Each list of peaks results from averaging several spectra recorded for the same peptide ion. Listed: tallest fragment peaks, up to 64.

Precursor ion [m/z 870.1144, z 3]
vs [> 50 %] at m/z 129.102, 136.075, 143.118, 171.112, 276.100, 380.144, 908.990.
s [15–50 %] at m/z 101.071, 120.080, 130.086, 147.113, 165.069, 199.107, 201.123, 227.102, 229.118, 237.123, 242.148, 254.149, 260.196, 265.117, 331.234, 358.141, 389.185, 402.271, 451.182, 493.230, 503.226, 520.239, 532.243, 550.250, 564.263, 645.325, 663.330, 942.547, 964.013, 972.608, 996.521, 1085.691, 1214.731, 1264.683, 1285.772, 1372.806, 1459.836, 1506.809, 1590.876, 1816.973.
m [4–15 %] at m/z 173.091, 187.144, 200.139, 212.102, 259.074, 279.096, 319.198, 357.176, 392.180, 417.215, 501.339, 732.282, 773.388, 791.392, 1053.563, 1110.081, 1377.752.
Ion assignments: Q immonium (101.071) | F immonium (120.080) | y1-H2O (129.102) | y1-NH3 (130.086) | y1 (147.113) | y2-H2O (200.139) | y2-NH3 (201.123) | b2-CH4SO (212.102) | b2-NH3 (259.074) | b2 (276.100) | y3 (319.198) | b3 (389.185) | b4 (503.226) | y19++ (1053.563) | y11 (1264.683) | y13 (1506.809)
Ranked matches:
#1 M[Oxidation]QLNITGNN[Deamidated]VEITEALREFVTAK | 40%
#2 M[Oxidation]QLNITGN[Deamidated]NVEITEALREFVTAK | 40%
#3 M[Oxidation]QLN[Deamidated]ITGNNVEITEALREFVTAK | 5%
Positional isomers that this scan does not fully resolve.
Source protein: Ribosome hibernation promoting factor (hpf, P0AFX0); Protein positions: 1-23; Protein's organism: Escherichia coli

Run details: Origin (species): Escherichia coli. Fragmentation type: HCD.